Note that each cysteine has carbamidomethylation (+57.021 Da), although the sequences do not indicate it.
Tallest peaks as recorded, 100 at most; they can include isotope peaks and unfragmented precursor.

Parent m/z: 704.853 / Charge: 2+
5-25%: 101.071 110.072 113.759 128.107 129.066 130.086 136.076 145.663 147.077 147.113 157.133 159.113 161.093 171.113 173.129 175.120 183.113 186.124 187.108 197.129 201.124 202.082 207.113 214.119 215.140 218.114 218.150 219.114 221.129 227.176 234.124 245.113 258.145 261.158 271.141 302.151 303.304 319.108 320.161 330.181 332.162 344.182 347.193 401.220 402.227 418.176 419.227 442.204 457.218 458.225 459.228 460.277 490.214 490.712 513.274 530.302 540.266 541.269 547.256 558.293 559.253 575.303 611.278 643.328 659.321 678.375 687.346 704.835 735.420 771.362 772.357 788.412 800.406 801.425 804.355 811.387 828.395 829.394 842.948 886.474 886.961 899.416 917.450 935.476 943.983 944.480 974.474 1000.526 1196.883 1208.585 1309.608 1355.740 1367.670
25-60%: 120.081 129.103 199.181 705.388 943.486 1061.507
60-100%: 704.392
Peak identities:
147.113: y1 +K
218.150: y2 +A
347.193: y3 +E
460.277: y4 +I
575.303: y5 +D
788.412: y7 +NV
917.450: y8 +E
459.228: y8++
974.474: y9 +G
1061.507: y10 +S
1208.585: y11 +F
1309.608: y12 +T
201.124: b2 +VT
129.103: y1-H2O
130.086: y1-NH3
183.113: b2-H2O
330.181: b3-H2O
173.129: a2
120.081: imm. F
Match: VTFSGENVDIEAK
Confidence in the match: 0.99
Alternatives: none close
PTMs: none
Chemical formula: C61H97N15O23
Intensity explained: 29%
Backbone bonds with an ion: 11 of 12
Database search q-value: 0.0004
Precursor neutral mass: 1407.691 Da
Specificity: one end was not made by the enzyme
Residues whose order the peaks leave open: N7-V8

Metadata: The proteins underwent trypsin digestion. The peptide ions were fragmented by HCD.